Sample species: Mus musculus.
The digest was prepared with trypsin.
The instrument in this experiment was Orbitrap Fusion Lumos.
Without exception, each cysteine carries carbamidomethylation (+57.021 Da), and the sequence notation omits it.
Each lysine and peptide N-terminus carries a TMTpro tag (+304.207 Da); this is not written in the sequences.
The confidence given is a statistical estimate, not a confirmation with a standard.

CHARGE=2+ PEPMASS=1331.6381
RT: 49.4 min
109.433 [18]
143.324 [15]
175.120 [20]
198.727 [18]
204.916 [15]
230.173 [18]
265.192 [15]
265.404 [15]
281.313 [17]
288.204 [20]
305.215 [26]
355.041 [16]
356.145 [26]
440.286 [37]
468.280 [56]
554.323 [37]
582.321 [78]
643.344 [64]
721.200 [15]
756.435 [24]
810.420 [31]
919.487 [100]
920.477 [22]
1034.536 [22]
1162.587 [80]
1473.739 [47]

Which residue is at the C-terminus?
Arginine [R].

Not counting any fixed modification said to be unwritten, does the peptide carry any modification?
No, there is none to report.

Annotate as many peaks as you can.
y1	175.120
y2	288.204
y5	643.344
y6	756.435
y7	919.487
y8	1034.536
y9	1162.587
y12	1473.739
b1	468.280
b2	582.321
b4	810.420
a1	440.286
a2	554.323
PEE internal	356.145
whole tag	305.215

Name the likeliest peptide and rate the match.
YNPMYSEPVDQDYLPEELR - confident

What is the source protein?
ATPase WRNIP1 (Wrnip1, Q91XU0), residues 632 to 650.